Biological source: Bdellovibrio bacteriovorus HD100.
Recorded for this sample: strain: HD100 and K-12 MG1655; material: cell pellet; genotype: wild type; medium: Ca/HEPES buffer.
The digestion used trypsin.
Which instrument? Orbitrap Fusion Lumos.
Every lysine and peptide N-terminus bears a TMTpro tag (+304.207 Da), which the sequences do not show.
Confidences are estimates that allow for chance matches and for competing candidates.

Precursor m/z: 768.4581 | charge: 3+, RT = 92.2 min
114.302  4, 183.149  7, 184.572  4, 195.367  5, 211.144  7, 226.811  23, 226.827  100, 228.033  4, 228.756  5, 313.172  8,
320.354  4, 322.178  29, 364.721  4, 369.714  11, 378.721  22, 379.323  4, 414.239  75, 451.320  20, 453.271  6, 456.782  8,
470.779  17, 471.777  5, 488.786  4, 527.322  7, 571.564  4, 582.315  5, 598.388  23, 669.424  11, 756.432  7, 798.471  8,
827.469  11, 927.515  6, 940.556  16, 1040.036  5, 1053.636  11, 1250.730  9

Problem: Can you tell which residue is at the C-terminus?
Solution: Lysine, written K.

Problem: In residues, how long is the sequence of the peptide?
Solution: 15 residues in total.

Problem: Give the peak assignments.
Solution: y1 +K at 451.320 | y2 +F at 598.388 | y3 +A at 669.424 | y4 +E at 798.471 | y5 +E at 927.515 | y8 +PLI at 1250.730 | b3++ +NHS at 322.178 | b4 +I at 756.432 | b4++ at 378.721 | b5 +A at 827.469 | b5++ at 414.239 | b6 +L at 940.556 | b6++ at 470.779 | b7 +I at 1053.636 | b7++ at 527.322 | b3-H2O++ at 313.172 | b4-H2O++ at 369.714 | int(IP-CO) at 183.149 | int(IP) at 211.144 | int(PLIE) at 453.271 | int(PLIEE) at 582.315

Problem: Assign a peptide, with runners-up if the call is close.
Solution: NHSIALIPLIEEAFK [0.99]